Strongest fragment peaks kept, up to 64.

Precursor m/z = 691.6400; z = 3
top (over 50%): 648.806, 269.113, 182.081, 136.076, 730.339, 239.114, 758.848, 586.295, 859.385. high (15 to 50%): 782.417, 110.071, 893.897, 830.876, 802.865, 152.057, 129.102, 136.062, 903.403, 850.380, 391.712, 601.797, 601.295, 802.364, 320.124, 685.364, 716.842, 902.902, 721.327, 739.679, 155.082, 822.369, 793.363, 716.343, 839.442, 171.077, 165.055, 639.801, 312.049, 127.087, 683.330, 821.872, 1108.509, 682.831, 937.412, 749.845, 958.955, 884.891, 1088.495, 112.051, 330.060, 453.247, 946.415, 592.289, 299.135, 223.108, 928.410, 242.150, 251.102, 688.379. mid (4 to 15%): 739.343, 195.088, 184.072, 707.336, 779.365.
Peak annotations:
182.08 y1
269.11 y2
239.11 b2
453.25 b4
648.81 b16²⁺
730.34 b17²⁺
758.85 b18²⁺
802.36 b19²⁺
830.88 b20²⁺
859.39 b21²⁺
902.90 b22²⁺
946.42 b23²⁺
251.10 y2-H2O
1108.51 b13-NH3
639.80 b16-H2O²⁺
721.33 b17-H2O²⁺
749.85 b18-H2O²⁺
793.36 b19-H2O²⁺
821.87 b20-H2O²⁺
822.37 b20-NH3²⁺
850.38 b21-H2O²⁺
893.90 b22-H2O²⁺
937.41 b23-H2O²⁺
110.07 Imm-H
136.08 Imm-Y
802.87 b19²⁺ isotope
903.40 b22²⁺ isotope
Sequences that fit:
* HTTISGGGSRGGGGGGYGSGGSSY, highly likely, 90%
Elemental formula: C83H125N29O34; Monoisotopic mass: 2071.8944 Da; Protein match: Keratin, type II cytoskeletal 1 (KRT1, P04264); Protein positions: 509-532; Species: Homo sapiens; Measured neutral mass: 2071.898 Da; Order taken from the database: H1-T2, T3-I4, S5-G16

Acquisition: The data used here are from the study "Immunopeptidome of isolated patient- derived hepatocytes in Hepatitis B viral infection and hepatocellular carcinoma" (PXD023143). This sample is of Homo sapiens origin. Conditions of this sample: extract: HLA-I bound peptides (immunoprecipitation). No protease was used to prepare these peptides. MS/MS on Orbitrap Fusion Lumos, fragmentation by HCD.